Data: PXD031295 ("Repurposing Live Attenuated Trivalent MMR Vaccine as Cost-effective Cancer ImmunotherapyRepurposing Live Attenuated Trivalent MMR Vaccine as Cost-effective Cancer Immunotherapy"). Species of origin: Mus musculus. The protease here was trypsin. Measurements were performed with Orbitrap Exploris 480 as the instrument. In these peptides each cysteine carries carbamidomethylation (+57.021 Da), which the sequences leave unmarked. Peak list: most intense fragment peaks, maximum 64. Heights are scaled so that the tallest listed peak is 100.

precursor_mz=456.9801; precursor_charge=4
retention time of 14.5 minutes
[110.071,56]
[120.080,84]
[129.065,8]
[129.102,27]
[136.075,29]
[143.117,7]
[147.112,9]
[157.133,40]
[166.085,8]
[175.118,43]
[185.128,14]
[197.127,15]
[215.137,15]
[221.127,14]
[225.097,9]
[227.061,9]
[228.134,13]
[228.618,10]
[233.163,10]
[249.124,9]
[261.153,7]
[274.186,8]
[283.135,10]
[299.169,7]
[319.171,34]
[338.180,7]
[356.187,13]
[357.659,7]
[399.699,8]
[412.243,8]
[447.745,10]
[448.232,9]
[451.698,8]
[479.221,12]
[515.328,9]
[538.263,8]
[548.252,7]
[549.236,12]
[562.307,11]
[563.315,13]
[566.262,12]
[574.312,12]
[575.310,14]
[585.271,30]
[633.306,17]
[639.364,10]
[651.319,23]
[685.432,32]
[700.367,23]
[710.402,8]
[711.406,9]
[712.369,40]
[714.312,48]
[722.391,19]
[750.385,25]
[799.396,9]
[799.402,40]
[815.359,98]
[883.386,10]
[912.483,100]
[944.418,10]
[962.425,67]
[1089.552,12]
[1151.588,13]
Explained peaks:
ion	m/z
y1	175.118
y3	319.171
y4^2	228.618
y5	585.271
y6	714.312
y6^2	357.659
y7	815.359
y8	962.425
y9^2	538.263
b2	185.128
b6	651.319
b7	750.385
y8-H2O	944.418
b6-H2O	633.306
a2	157.133
a7	722.391
internal-FT-CO	221.127
internal-HS	225.097
internal-FT	249.124
imm. H	110.071
imm. F	120.080
ID: ALQHSNVLFTEEHGSR - 99%
Modified residues: none
Formula: C78H121N25O26
Calculated mass: 1823.8915 Da
Error: -0.1 ppm
Explained intensity: 50%
Bond coverage: 10 of 15
Observed mass: 1823.891 Da
Order not shown by the fragments: A1-L2, Q3-N6, G14-S15